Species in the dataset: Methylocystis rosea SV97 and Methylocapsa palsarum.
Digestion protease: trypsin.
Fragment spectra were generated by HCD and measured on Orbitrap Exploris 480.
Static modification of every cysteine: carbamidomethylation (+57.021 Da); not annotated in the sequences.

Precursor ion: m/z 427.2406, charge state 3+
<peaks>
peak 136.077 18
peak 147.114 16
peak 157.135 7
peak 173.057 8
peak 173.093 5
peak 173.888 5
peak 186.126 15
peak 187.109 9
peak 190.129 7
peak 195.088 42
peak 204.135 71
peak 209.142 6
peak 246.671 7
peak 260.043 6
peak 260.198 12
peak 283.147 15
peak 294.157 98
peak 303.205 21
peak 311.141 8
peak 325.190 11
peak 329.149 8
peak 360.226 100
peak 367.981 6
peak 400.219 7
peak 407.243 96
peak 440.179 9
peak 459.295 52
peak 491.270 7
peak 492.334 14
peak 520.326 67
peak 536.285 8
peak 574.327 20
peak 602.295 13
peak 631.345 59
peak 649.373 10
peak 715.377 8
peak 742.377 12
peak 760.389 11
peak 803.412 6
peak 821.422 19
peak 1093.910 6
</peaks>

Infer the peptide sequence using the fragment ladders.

Neutral mass 1278.700 Da (precursor m/z 427.2406, 3+).

From a start of water plus a proton (19.018), the y ions read from the C-terminal end:
y1 147.114: +128.096 = K
y2 204.135: +57.021 = G
y3 303.205: +99.070 = V
y4 360.226: +57.021 = G
y5 459.295: +99.069 = V
y6 574.327: +115.032 = D
y7 631.345: +57.018 = G
y8 760.389: +129.044 = E
From the last y ion up to MH+: 519.32 = an unassigned stretch

b ions: N-terminus first, starting mass one proton (1.007):
b2 195.088: +194.081 = a gap consistent with G + H
b3 294.157: +99.069 = V
b4 407.243: +113.086 = L/I
b5 520.326: +113.083 = L/I
b6 649.373: +129.047 = E
b8 821.422: +172.049 = a gap consistent with D + G

So far the sequence reads (194.081 Da)VLLEGDVGVGK, with masses in place of the unread parts. Any L could be I.

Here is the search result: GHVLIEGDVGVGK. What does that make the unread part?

194.081 Da is GH, whose residues add up to 194.080.
The whole peptide comes to 1278.693 Da, against 1278.700 measured.

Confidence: 0.99
Marked peaks:
- y_4, 360.226
- b_3, 294.157
- b_4, 407.243
- y_2, 204.135
- b_5, 520.326
- y_7, 631.345
- y_5, 459.295
- b_2, 195.088
- y_3, 303.205
- y_6, 574.327
- b_8, 821.422
- y_1, 147.114
- y_2-H2O, 186.126
- a_5, 492.334
- y_8-H2O, 742.377
- y_8, 760.389
- b_6 2+, 325.190
- b_6, 649.373
- y_2-NH3, 187.109
- int(GD), 173.057
- int(GDVG), 329.149
- b_8-H2O, 803.412